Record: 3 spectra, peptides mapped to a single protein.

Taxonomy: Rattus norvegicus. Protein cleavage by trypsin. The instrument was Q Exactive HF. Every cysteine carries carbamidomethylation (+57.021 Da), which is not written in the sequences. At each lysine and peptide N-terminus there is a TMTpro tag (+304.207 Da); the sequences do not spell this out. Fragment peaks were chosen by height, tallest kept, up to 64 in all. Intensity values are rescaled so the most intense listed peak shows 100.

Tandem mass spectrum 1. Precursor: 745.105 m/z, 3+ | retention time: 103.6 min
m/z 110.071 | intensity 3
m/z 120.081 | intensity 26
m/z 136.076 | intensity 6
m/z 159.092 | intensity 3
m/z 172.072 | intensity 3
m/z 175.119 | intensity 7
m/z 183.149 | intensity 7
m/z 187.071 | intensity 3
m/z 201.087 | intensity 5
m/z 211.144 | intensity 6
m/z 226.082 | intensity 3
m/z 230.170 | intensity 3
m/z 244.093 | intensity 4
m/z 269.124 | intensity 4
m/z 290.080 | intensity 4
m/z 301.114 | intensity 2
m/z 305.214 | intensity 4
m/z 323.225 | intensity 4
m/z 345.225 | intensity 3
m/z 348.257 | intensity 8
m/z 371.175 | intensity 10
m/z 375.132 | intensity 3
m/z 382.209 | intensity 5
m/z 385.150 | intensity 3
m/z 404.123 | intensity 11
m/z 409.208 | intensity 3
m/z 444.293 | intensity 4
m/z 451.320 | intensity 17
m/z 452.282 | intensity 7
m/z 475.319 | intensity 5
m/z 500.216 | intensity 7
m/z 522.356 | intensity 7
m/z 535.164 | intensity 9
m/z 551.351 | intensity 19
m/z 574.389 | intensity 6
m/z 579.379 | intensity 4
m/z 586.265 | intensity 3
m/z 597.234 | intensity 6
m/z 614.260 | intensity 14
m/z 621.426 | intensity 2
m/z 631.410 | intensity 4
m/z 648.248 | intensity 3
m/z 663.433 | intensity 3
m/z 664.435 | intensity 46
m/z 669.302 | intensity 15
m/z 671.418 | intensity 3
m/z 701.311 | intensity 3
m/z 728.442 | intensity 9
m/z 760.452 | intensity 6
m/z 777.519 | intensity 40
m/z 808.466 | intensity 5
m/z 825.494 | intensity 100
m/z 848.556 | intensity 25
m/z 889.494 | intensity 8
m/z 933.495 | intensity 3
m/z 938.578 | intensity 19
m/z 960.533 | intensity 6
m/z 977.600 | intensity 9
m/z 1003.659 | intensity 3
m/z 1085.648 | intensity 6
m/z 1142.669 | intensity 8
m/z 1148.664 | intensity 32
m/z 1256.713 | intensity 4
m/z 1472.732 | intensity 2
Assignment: FVILAENGFLPGNLVGIR, probability 0.99
Peak assignments:
F immonium: 120.081
int. NG: 172.072
y1: 175.119
int. LP-CO: 183.149
int. AE: 201.087
int. LP: 211.144
int. EN-H2O: 226.082
int. EN: 244.093
int. PGN: 269.124
int. ENG: 301.114
tag ion: 305.214
y3: 345.225
int. LPGN: 382.209
y4: 444.293
b1: 452.282
b2: 551.351
b3: 664.435
y6: 671.418
y7: 728.442
b4: 777.519
y8-NH3: 808.466
y8: 825.494
b5: 848.556
y9: 938.578
b6: 977.600
y10: 1085.648
y11: 1142.669
b8: 1148.664
y12: 1256.713

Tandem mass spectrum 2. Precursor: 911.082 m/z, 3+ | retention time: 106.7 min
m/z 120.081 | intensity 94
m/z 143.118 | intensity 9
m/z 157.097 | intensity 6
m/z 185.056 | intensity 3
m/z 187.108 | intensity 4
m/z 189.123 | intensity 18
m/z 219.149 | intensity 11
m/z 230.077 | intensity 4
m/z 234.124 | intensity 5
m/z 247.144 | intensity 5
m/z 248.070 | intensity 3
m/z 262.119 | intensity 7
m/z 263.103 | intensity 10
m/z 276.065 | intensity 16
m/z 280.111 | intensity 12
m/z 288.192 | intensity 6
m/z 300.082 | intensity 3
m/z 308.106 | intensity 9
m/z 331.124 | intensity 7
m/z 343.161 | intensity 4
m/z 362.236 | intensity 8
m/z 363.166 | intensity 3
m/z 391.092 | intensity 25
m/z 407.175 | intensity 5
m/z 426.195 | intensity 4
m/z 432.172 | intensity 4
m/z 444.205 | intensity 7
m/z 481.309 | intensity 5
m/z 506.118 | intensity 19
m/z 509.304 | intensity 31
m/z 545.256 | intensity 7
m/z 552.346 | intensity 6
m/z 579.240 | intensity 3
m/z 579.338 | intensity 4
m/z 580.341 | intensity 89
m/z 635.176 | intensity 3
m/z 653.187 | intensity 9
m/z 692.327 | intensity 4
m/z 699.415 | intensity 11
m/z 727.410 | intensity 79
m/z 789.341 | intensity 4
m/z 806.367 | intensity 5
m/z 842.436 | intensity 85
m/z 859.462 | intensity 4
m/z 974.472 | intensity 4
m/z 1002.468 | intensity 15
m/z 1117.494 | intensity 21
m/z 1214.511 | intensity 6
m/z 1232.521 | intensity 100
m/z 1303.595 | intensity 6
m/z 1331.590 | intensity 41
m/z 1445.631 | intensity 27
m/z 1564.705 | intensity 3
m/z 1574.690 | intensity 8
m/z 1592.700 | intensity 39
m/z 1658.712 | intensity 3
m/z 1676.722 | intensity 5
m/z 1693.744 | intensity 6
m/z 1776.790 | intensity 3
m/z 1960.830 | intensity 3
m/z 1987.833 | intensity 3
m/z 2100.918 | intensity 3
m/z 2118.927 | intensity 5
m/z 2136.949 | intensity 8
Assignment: GFAFDCDDVNFTTDNLCFVGL, probability 0.99
Peak assignments:
F immonium: 120.081
int. VG: 157.097
y2: 189.123
int. FV-CO: 219.149
int. DN: 230.077
int. NF-CO: 234.124
int. FV: 247.144
int. DC-CO: 248.070
int. NF: 262.119
int. FD: 263.103
int. DC: 276.065
int. CF-CO: 280.111
y3: 288.192
int. CF: 308.106
int. TDN: 331.124
int. DNL: 343.161
b1: 362.236
int. NFT: 363.166
int. DCD: 391.092
int. CFV: 407.175
int. TTDN: 432.172
int. TDNL: 444.205
a2: 481.309
int. DCDD: 506.118
b2: 509.304
a3: 552.346
b3: 580.341
a4: 699.415
b4: 727.410
b5: 842.436
a6: 974.472
b6: 1002.468
b7: 1117.494
b8-H2O: 1214.511
b8: 1232.521
a9: 1303.595
b9: 1331.590
b10: 1445.631
a11: 1564.705
b11-H2O: 1574.690
b11: 1592.700
b12-NH3: 1676.722
b12: 1693.744
b13-H2O: 1776.790
b16-H2O: 2118.927
b16: 2136.949

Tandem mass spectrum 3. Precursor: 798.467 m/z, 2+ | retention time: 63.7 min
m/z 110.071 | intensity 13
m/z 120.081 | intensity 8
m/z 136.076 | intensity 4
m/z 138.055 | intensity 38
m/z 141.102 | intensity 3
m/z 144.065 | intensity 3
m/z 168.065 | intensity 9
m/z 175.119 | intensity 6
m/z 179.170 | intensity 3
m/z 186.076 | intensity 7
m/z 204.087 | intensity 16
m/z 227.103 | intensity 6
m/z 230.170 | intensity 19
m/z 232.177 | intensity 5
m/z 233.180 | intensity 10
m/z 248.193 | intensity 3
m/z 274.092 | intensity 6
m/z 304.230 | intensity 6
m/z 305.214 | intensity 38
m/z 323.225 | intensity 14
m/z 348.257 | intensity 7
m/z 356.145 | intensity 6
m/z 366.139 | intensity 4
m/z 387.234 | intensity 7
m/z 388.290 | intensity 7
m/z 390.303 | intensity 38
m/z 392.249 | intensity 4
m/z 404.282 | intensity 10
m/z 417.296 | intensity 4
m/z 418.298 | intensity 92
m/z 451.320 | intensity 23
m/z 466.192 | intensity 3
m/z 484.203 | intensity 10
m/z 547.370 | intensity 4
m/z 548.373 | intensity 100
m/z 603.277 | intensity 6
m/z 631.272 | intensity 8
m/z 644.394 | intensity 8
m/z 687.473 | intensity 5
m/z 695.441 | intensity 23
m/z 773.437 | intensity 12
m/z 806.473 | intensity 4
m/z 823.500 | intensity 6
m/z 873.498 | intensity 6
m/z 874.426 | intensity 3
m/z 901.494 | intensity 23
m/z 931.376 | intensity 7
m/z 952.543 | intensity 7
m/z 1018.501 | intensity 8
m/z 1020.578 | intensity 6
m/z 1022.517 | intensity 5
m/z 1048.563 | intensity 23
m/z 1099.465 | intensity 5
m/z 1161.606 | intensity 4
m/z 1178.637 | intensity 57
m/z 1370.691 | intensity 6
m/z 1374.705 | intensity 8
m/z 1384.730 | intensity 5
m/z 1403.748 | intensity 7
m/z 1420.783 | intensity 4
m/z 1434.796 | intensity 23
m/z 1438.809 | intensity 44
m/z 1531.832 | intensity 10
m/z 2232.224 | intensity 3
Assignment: LPEEQFPK, probability 0.99
Peak assignments:
F immonium: 120.081
int. PE: 227.103
tag ion: 305.214
int. PEE: 356.145
a1: 390.303
b1: 418.298
y1: 451.320
int. PEEQ: 484.203
y2: 548.373
int. PEEQF: 631.272
b3: 644.394
y3: 695.441
b4: 773.437
y4-NH3: 806.473
y4: 823.500
a5: 873.498
b5: 901.494
y5: 952.543
b6: 1048.563
y7-NH3: 1161.606
y7: 1178.637

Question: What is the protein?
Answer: Sodium/potassium-transporting ATPase subunit alpha-3 (Atp1a3, P06687).

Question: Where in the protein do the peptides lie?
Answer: LPEEQFPK (550-557), GFAFDCDDVNFTTDNLCFVGL (558-578), FVILAENGFLPGNLVGIR (860-877).

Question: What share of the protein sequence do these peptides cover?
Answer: 5% coverage, from 47 of 1013 residues.